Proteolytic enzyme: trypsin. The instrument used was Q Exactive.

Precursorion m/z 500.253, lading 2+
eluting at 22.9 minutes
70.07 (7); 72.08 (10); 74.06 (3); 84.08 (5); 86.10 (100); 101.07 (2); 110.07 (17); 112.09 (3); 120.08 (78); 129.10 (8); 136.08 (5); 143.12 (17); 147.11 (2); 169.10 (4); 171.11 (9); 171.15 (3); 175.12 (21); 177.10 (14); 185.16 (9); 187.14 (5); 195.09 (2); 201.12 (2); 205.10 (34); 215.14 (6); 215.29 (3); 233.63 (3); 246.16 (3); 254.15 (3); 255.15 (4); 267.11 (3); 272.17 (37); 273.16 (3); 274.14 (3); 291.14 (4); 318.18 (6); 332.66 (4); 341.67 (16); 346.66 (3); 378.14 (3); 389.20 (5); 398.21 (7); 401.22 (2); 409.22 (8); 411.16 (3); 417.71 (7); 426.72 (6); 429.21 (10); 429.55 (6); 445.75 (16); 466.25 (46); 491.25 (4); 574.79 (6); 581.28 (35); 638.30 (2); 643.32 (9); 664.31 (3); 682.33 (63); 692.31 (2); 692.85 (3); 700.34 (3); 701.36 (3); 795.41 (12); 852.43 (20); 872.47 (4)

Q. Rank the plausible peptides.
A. FGLTDGHPR
Confidence: confident
Competing matches: none

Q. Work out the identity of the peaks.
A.
| m/z | ion |
|---|---|
| 175.12 | y1 +R |
| 272.17 | y2 +P |
| 466.25 | y4 +GH |
| 233.63 | y4++ |
| 581.28 | y5 +D |
| 291.14 | y5++ |
| 682.33 | y6 +T |
| 341.67 | y6++ |
| 795.41 | y7 +L |
| 398.21 | y7++ |
| 852.43 | y8 +G |
| 426.72 | y8++ |
| 205.10 | b2 +FG |
| 318.18 | b3 +L |
| 255.15 | y2-NH3 |
| 664.31 | y6-H2O |
| 332.66 | y6-H2O++ |
| 389.20 | y7-H2O++ |
| 417.71 | y8-H2O++ |
| 401.22 | b4-H2O |
| 177.10 | a2 |
| 491.25 | parent-H2O++ |
| 143.12 | GL-CO internal |
| 171.11 | GL internal |
| 187.14 | LT-CO internal |
| 195.09 | GH internal |
| 215.14 | LT internal |
| 411.16 | TDGH internal |
| 70.07 | immonium P |
| 74.06 | immonium T |
| 86.10 | immonium L/I |
| 110.07 | immonium H |
| 112.09 | immonium R-NH3 |
| 120.08 | immonium F |